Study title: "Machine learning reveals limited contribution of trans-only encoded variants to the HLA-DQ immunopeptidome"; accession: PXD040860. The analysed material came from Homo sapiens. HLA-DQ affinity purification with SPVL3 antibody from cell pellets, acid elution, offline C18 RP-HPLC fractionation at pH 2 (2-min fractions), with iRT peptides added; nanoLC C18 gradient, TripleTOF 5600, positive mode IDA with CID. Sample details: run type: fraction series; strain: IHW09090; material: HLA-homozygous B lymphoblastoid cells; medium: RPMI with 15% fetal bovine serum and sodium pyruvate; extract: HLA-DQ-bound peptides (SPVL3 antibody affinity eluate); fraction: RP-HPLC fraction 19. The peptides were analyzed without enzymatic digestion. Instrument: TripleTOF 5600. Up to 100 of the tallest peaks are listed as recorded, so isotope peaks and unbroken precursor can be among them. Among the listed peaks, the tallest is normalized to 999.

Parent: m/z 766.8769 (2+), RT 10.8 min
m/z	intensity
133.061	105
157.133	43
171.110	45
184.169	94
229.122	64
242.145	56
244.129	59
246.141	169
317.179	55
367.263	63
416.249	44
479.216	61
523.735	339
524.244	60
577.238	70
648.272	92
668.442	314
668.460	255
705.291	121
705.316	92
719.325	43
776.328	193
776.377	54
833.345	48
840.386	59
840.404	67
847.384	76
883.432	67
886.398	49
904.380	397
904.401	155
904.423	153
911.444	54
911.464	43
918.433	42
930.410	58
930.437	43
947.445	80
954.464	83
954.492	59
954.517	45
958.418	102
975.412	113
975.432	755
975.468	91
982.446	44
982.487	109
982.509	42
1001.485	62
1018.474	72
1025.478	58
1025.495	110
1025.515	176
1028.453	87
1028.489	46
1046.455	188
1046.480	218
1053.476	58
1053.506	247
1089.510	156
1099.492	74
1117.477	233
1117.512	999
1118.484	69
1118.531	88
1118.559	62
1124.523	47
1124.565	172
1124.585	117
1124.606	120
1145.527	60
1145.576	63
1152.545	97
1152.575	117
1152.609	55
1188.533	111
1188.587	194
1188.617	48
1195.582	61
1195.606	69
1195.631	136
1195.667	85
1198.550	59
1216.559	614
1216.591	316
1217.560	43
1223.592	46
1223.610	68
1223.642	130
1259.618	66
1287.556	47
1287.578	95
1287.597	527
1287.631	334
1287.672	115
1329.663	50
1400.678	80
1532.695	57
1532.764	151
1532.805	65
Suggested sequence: ASRDM(+15.99)AGAQAAAVALN (prob. 0.99)
PTMs: oxidation on M5 | Precursor error: -1.3 ppm | Intensity explained: 45% | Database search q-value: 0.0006 | Protein's organism: Homo sapiens | Residues the ladder does not order: A1-M5
Matched peaks:
133.061  y1
229.122  y2-NH3
246.141  y2
317.179  y3
416.249  y4
479.216  b10-H2O^2
523.735  b11^2
577.238  b5
648.272  b6
705.291  b7
776.328  b8
840.386  b9-CH4SO
886.398  b9-H2O
904.401  b9
958.418  b10-NH3
975.432  b10
1028.453  b11-H2O
1046.480  b11
1053.506  b12-CH4SO
1089.510  a12
1099.492  b12-H2O
1117.512  b12
1152.575  b13-CH4SO
1198.550  b13-H2O
1216.559  b13
1217.560  b13+i
1223.610  b14-CH4SO
1287.597  b14
1400.678  b15